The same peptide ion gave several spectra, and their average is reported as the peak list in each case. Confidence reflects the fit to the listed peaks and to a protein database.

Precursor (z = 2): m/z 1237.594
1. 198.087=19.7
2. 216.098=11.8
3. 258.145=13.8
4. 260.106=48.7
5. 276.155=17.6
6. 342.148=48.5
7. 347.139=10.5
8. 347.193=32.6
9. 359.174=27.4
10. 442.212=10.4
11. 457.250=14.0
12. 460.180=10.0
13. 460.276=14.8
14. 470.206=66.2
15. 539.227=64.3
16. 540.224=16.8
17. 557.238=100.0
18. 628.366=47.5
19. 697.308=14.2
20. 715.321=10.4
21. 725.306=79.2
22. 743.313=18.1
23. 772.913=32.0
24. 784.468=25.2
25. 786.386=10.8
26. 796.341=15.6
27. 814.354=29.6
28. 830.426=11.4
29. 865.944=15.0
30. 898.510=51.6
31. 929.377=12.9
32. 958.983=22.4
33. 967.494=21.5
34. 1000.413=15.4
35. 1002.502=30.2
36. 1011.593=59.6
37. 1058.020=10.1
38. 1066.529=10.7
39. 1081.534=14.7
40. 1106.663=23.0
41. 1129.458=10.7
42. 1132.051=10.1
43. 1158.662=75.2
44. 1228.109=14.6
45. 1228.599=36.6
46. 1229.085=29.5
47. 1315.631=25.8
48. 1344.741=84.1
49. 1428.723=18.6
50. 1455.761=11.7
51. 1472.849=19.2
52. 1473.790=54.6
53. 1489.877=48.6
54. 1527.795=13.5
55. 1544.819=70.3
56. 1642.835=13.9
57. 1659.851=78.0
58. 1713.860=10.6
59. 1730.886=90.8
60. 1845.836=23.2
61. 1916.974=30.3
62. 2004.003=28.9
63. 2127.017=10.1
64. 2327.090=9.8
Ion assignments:
y2-H2O	258.15
y2	276.16
b3	342.15
y3	347.19
int(SWAD)	460.18
y4	460.28
y6	628.37
y13^2	772.91
y7	784.47
y14^2	830.43
y15^2	865.94
y8	898.51
y16^2	958.98
y17^2	1002.50
y9	1011.59
y18-H2O^2	1058.02
y10	1158.66
p-H2O^2	1228.60
p-NH3^2	1229.09
y11	1344.74
y12-H2O	1455.76
y12	1473.79
y13-NH3	1527.80
y13	1544.82
y14-NH3	1642.84
y14	1659.85
y15-NH3	1713.86
y15	1730.89
y16	1916.97
y17	2004.00
Best match: Q(pyro)VMQ(deam)SWADAEWFLNRPALAEK 99%
Modified residues: cyclisation to pyroglutamate on Q1 and deamidation on Q4
Formula: C113H164N28O33S
Monoisotopic mass: 2473.1736 Da
Share of listed intensity explained: 56%
Organism: Escherichia coli
Stretches of unproven order: Q1-M3, P16-A17, E20-K21

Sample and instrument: The sample is from Escherichia coli. Peptides were fragmented with HCD.